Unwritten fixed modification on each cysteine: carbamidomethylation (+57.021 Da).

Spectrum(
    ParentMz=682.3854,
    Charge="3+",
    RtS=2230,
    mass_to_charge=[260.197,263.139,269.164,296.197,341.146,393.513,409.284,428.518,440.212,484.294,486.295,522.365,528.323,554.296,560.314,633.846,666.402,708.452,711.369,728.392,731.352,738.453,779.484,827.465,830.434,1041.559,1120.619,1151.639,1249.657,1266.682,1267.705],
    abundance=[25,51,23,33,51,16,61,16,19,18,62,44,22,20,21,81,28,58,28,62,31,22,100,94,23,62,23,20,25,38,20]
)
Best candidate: PVVLIWAPQDVVQNPELK (confidence 99%)
Modified residues: none; Matched intensity: 70%; Backbone bonds with an ion: 10 of 17; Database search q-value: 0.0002; Protein match: Serine/threonine protein kinase (MXAN_4434, Q1D418); Location: 34-51
Ions assigned: 260.197 is y2+ +LK | 486.295 is y4+ +PE | 728.392 is y6+ +QN | 827.465 is y7+ +V | 1041.559 is y9+ +DV | 1266.682 is y11+ +PQ | 633.846 is y11++ | 296.197 is b3+ +PVV | 409.284 is b4+ +L | 522.365 is b5+ +I | 708.452 is b6+ +W | 779.484 is b7+ +A | 711.369 is y6-NH3+ | 1249.657 is y11-NH3+ | 341.146 is internal PQD | 484.294 is internal LIWA

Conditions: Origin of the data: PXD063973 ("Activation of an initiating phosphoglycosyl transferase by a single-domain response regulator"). Taxon: Myxococcus xanthus DK 1622. The sample: strain: DK1622 background; material: cells. The enzyme used for digestion was trypsin. For these measurements the instrument was Orbitrap Exploris 480 and fragmentation was done by HCD.